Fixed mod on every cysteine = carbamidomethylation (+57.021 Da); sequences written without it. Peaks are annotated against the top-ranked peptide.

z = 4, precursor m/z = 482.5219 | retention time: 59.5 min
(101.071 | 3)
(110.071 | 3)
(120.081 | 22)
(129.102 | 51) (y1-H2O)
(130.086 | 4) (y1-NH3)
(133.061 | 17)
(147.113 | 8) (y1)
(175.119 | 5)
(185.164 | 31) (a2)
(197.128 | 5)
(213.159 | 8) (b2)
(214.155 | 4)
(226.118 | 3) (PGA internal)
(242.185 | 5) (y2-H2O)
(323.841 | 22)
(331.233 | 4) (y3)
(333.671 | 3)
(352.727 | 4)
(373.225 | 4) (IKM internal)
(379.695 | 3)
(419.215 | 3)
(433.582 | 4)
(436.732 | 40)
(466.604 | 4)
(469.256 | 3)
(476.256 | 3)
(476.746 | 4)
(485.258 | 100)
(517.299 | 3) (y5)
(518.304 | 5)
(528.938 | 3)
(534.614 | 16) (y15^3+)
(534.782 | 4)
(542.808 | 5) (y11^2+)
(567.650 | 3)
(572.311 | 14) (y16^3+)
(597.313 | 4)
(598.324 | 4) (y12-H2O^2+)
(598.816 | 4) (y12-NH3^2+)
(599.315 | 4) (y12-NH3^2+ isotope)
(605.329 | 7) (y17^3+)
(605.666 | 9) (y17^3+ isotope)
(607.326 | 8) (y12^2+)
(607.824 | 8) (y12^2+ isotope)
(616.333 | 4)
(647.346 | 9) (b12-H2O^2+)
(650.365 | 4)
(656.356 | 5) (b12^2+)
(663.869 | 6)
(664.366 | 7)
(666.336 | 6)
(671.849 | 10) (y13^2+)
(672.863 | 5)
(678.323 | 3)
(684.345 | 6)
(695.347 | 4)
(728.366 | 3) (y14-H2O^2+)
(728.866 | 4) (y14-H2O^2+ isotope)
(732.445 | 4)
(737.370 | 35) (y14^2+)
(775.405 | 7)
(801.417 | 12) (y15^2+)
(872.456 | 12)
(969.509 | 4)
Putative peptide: LVIKMEESRPGAVADALK - 0.99
Mods: none
Monoisotopic mass: 1926.0608 Da
Cleavages seen: 11 of 17
Observed mass: 1926.058 Da
Probably co-isolated: QIKNNNPFKFLVPPQESQKR, charge 5, m/z 483.27; its peaks: y1 175.119, y4 518.304, y6 775.405, y7 872.456, y8 969.509

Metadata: Experimental condition: material: tempeh; extract: SDS lysate, S-Trap tryptic peptides. The peptides result from digestion with trypsin. Instrument: Orbitrap Exploris 480, HCD.